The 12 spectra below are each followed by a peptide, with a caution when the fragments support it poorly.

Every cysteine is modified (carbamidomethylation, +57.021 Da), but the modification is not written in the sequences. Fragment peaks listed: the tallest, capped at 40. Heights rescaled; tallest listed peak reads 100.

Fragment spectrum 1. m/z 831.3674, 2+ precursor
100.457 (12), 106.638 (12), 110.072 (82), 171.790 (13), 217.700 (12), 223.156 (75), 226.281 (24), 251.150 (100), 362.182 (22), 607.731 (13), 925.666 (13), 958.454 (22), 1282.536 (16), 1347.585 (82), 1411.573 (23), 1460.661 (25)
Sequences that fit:
- HLEEMGVSEEM(+15.99)QAR (0.40)
- HLEEM(+15.99)GVSEEMQAR (0.20)
- something unlisted (0.40)
These differ only in where the modification sits.
Ion assignments for the leading candidate: 1282.536 (y11), 1411.573 (y12), 251.150 (b2), 958.454 (y9-CH4SO), 1347.585 (y12-CH4SO), 1460.661 (y13-CH4SO), 362.182 (b3-H2O), 223.156 (a2), 110.072 (imm. H)

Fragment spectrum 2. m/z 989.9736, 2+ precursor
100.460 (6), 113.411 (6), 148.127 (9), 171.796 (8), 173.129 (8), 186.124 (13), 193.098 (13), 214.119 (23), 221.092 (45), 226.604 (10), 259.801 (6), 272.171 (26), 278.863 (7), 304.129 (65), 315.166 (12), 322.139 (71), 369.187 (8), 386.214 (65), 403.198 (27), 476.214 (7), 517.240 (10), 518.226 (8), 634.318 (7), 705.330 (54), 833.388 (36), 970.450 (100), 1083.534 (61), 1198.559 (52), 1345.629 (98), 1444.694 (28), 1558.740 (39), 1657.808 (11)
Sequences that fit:
- GYTVNVFDIHQGFDNPR (0.99)
Modifications: none | Precursor mass error: -0.3 ppm
Ion assignments: 272.171 (y2), 386.214 (y3), 705.330 (y6), 833.388 (y7), 970.450 (y8), 1083.534 (y9), 1198.559 (y10), 1345.629 (y11), 1444.694 (y12), 1558.740 (y13), 1657.808 (y14), 221.092 (b2), 322.139 (b3), 634.318 (b6), 369.187 (y3-NH3), 304.129 (b3-H2O), 403.198 (b4-H2O), 517.240 (b5-H2O), 518.226 (b5-NH3), 193.098 (a2), 186.124 (internal VN-CO), 214.119 (internal VN), 315.166 (internal TVN), 476.214 (internal NVFD)

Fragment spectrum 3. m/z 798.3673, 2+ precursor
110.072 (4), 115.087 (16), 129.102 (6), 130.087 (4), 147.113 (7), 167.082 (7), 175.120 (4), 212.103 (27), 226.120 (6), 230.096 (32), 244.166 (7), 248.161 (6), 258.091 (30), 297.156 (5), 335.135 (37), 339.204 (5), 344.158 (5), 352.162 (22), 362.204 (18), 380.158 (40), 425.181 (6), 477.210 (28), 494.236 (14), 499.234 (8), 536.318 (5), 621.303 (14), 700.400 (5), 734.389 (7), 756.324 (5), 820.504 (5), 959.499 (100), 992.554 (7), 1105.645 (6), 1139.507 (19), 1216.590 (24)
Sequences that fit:
- (-17.03)-QGPNPCPQLCVNTK (0.99)
Modifications: cyclisation to pyroglutamate on the N-terminus | Precursor mass error: -2.0 ppm
Ion assignments: 147.113 (y1), 248.161 (y2), 362.204 (y3), 621.303 (y5), 734.389 (y6), 959.499 (y8), 1216.590 (y10), 380.158 (b4), 477.210 (b5), 129.102 (y1-H2O), 130.087 (y1-NH3), 352.162 (a4), 212.103 (internal PN), 226.120 (internal PQ), 230.096 (internal PC-CO), 258.091 (internal PC), 339.204 (internal PQL), 499.234 (internal CPQL), 756.324 (internal PCPQLC)

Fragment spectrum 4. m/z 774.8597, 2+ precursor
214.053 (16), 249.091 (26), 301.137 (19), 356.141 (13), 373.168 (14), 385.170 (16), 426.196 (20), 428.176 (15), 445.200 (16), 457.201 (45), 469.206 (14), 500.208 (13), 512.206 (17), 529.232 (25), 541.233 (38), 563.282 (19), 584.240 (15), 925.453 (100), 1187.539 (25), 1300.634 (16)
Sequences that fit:
- TM(+15.99)LDFPQHVSSDR (0.90)
Modifications: oxidation on M2 | Precursor mass error: +0.6 ppm
Ion assignments: 563.282 (y5), 925.453 (y8), 1187.539 (y10), 1300.634 (y11), 249.091 (b2)

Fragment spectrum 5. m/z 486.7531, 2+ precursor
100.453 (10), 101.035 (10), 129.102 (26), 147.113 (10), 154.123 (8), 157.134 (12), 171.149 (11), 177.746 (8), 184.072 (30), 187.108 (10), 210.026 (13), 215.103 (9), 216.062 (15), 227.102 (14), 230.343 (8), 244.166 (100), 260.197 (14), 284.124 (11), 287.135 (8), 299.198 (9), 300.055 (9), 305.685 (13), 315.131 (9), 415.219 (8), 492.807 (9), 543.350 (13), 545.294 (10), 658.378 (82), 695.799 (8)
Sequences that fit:
- AGEGLEATPK (0.90)
Modifications: none | Precursor mass error: -0.7 ppm
Ion assignments: 147.113 (y1), 244.166 (y2), 545.294 (y5), 658.378 (y6), 315.131 (b4), 129.102 (y1-H2O), 287.135 (a4), 415.219 (internal LEAT)

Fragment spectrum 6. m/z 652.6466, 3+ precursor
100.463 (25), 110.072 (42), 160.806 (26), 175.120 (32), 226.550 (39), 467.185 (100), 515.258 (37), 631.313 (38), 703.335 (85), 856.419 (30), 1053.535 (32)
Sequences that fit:
- VADRSPTEM(+15.99)LHSTPAGDR (0.60)
- something unlisted (0.40)
Ion assignments: 175.120 (y1), 515.258 (y5), 703.335 (y7), 856.419 (b8), 631.313 (parent-CH4SO+++), 110.072 (imm. H)

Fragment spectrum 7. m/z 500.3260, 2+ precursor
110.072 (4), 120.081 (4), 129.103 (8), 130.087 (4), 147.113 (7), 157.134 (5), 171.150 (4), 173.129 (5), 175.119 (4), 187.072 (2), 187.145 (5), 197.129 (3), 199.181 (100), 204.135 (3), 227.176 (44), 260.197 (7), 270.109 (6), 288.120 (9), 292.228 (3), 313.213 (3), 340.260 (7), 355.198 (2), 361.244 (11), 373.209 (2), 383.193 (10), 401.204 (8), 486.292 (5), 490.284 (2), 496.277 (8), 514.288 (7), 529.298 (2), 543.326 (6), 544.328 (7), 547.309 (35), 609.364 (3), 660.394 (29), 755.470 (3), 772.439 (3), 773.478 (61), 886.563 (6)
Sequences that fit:
- LILIGETIK (0.99)
Modifications: none | Precursor mass error: -0.1 ppm
Ion assignments: 147.113 (y1), 260.197 (y2), 361.244 (y3), 490.284 (y4), 547.309 (y5), 660.394 (y6), 773.478 (y7), 886.563 (y8), 227.176 (b2), 340.260 (b3), 129.103 (y1-H2O), 130.087 (y1-NH3), 529.298 (y5-H2O), 755.470 (y7-H2O), 199.181 (a2), 187.072 (internal GE), 270.109 (internal GET-H2O), 288.120 (internal GET), 401.204 (internal IGET)

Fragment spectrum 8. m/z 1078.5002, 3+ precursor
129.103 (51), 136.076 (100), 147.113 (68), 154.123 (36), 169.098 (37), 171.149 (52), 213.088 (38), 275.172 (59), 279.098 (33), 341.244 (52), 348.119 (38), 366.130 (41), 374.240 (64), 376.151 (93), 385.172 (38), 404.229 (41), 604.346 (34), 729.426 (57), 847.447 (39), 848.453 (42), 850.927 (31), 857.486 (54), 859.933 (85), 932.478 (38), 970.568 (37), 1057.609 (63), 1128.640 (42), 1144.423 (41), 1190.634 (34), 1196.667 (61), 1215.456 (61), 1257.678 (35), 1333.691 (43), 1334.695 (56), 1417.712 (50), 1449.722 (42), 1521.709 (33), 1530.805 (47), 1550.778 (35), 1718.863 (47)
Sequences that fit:
- YM(+15.99)NCGQTCIAPDYILCEASLQNQIVQK (0.99)
Modifications: oxidation on M2 | Precursor mass error: +3.9 ppm
Ion assignments: 147.113 (y1), 275.172 (y2), 374.240 (y3), 729.426 (y6), 857.486 (y7), 970.568 (y8), 1057.609 (y9), 1128.640 (y10), 1257.678 (y11), 1417.712 (y12), 1530.805 (y13), 1144.423 (b9), 1215.456 (b10), 129.103 (y1-H2O), 376.151 (internal PDY), 136.076 (imm. Y)

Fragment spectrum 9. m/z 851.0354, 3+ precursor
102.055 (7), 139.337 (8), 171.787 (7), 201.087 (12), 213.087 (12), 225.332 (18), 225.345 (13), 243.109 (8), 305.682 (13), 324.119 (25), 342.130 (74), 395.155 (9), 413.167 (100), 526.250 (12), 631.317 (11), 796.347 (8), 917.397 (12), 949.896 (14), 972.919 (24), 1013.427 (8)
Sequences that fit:
- (-17.03)-QTEALQNQAQHQEDDHSQM(+15.99)GTR (0.60)
- something unlisted (0.40)
Ion assignments: 1013.427 (y17++), 213.087 (b2), 342.130 (b3), 413.167 (b4), 526.250 (b5), 631.317 (y6-CH4SO), 324.119 (b3-H2O), 395.155 (b4-H2O), 201.087 (internal EA), 243.109 (internal QN), 102.055 (imm. E)

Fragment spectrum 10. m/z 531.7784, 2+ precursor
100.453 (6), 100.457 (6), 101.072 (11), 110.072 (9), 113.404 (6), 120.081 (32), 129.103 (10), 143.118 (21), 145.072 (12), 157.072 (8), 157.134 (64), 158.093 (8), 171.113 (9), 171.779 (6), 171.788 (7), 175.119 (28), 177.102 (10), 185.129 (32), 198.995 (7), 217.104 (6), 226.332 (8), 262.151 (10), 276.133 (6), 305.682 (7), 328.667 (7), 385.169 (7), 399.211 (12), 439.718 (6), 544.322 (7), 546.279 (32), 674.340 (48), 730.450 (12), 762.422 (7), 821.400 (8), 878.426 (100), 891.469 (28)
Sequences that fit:
- ALGFQFHSR (0.99)
Modifications: none | Precursor mass error: +1.5 ppm
Ion assignments: 175.119 (y1), 262.151 (y2), 399.211 (y3), 546.279 (y4), 674.340 (y5), 821.400 (y6), 878.426 (y7), 439.718 (y7++), 185.129 (b2), 158.093 (y1-NH3), 328.667 (y5-H2O++), 157.134 (a2), 143.118 (internal LG-CO), 171.113 (internal LG), 276.133 (internal FQ), 101.072 (imm. Q), 110.072 (imm. H), 120.081 (imm. F)

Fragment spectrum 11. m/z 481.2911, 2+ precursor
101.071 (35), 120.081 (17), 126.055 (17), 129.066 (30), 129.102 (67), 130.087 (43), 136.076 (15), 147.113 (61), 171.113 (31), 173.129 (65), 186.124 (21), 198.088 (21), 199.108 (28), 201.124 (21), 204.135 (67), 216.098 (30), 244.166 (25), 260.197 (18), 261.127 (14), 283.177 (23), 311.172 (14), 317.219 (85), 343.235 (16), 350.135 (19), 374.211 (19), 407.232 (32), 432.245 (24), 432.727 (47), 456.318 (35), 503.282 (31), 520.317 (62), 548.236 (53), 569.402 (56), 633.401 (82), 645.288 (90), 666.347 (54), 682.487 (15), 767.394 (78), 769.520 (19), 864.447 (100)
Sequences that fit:
- GASLLLM(+15.99)LK (0.99)
Modifications: oxidation on M7 | Precursor mass error: -0.1 ppm
Ion assignments: 147.113 (y1), 260.197 (y2), 407.232 (y3), 520.317 (y4), 633.401 (y5), 129.066 (b2), 216.098 (b3), 129.102 (y1-H2O), 130.087 (y1-NH3), 343.235 (y3-CH4SO), 456.318 (y4-CH4SO), 569.402 (y5-CH4SO), 682.487 (y6-CH4SO), 769.520 (y7-CH4SO), 198.088 (b3-H2O), 311.172 (b4-H2O), 101.071 (a2), 374.211 (internal LLM(+15.99))

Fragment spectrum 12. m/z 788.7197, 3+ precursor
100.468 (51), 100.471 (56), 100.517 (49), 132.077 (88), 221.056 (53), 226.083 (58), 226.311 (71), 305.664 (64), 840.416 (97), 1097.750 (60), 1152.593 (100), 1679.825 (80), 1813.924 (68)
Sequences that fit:
- NQQNTVPSQSQPTTDKFQTSK (0.60)
- something unlisted (0.40)
Ion assignments: 305.664 (y5++), 1152.593 (y10), 1679.825 (y15), 840.416 (y15++), 226.083 (b2-NH3)

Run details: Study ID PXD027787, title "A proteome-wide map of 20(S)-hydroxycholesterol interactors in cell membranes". The sample was sourced from Mus musculus. Sample details: strain: NIH3T3; material: cell lysate; extract: biotinylated 20(S)-hydroxycholesterol probe pulldown. Cleavage enzyme: trypsin. Which fragmentation method? HCD.